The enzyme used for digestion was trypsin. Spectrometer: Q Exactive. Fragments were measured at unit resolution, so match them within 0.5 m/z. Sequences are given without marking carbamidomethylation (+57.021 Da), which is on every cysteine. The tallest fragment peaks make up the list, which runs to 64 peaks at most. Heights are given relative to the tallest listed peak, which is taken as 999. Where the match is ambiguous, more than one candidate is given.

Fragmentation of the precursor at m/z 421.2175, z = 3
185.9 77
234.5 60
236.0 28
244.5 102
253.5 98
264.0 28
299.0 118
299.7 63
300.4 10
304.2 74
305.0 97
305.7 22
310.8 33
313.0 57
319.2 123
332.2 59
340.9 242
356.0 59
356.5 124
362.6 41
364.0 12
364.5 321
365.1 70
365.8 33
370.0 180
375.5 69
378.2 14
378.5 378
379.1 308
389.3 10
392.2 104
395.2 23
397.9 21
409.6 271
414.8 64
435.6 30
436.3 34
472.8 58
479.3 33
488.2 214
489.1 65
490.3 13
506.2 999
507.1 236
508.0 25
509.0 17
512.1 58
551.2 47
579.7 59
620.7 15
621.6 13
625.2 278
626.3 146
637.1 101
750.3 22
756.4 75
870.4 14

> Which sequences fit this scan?
FHINLMNSGTK
Conf.: firm, 99%
Other candidates: none close

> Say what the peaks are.
- 305.0: y3
- 392.2: y4
- 506.2: y5
- 253.5: y5 2+
- 637.1: y6
- 319.2: y6 2+
- 750.3: y7
- 375.5: y7 2+
- 512.1: b4
- 625.2: b5
- 313.0: b5 2+
- 756.4: b6
- 378.5: b6 2+
- 870.4: b7
- 435.6: b7 2+
- 479.3: b8 2+
- 488.2: y5-H2O
- 244.5: y5-H2O 2+
- 507.1: y5 13C
- 626.3: b5 13C

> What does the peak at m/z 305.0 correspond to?
The ion y3 gives the peak at m/z 305.0; it corresponds to the last 3 residues (GTK), charge 1+.